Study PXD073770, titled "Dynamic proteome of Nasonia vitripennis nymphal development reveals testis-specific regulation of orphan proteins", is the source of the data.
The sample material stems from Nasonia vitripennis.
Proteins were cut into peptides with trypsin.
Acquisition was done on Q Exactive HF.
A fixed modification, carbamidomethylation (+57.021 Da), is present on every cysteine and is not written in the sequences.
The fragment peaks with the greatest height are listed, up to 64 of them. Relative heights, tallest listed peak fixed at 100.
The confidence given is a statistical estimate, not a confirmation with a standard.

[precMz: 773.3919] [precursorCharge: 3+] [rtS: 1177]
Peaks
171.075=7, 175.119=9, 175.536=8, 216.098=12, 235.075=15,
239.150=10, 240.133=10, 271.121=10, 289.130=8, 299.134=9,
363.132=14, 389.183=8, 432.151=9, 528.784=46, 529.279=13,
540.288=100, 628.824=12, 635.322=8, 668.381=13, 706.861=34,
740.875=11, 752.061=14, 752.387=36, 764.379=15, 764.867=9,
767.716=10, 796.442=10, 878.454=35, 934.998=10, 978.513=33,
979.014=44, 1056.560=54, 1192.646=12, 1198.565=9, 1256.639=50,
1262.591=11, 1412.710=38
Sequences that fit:
1. M[Oxidation]SQSISQKPSTAPYQKPGPNR (confidence 0.99)
Explained intensity: 69%
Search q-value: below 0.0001
Source protein: Methyltransferase domain-containing protein (A0A7M7QCV2)
Residues: 1064-1084
Protein's organism: Nasonia vitripennis
Precursor neutral mass: 2317.154 Da
Fragment annotation:
171.075 → b2-64
175.119 → y1
216.098 → internal SQ
235.075 → b2
299.134 → b3-64
363.132 → b3
389.183 → internal PYQ
432.151 → b4-18
528.784 → y9^2+
540.288 → y5
668.381 → y6
706.861 → y13^2+
767.716 → precursor-17^3+
796.442 → y7
878.454 → y16^2+
934.998 → y17^2+
978.513 → y18^2+
979.014 → y18^2+ isotope
1056.560 → y9
1262.591 → b12
1412.710 → y13